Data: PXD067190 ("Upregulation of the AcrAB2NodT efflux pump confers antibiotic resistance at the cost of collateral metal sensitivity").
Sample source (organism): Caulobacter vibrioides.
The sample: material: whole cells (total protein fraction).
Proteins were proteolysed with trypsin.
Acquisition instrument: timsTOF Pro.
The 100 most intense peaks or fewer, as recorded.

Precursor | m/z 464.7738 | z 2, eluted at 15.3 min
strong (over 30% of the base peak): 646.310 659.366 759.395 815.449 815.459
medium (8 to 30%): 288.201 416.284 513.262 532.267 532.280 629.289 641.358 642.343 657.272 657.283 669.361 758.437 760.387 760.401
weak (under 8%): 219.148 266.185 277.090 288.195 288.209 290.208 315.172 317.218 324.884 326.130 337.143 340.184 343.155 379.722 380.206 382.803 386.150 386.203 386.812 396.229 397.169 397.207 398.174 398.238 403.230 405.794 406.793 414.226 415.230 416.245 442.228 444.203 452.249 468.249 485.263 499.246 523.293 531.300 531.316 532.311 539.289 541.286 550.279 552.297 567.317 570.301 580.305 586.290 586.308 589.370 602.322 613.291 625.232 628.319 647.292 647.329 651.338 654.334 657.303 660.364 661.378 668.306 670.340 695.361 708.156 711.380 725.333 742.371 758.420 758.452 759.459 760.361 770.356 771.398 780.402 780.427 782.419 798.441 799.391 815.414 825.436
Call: LGVQDVVAK
Probability: 0.99
PTMs: none
Theoretical neutral mass: 927.5389 Da
Precursor mass error: -6.3 ppm
Share of listed intensity explained: 25%
Bonds covered: 6 of 8
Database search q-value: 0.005
Protein match: Small ribosomal subunit protein uS5 (rpsE, Q9A8T6)
Position in protein: 139-147
Taxon: Caulobacter vibrioides
Precursor neutral mass: 927.533 Da
Cleavage: one end was not made by the enzyme
Order taken from the database: V7-K9
Labelled peaks: 317.22 [y3], 379.72 [y7^2], 398.24 [b4], 416.28 [y4], 442.23 [int(VQDV)], 513.26 [b5], 531.32 [y5], 641.36 [y6-H2O], 642.34 [y6-NH3], 659.37 [y6], 660.36 [y6 M+1], 758.44 [y7], 815.46 [y8]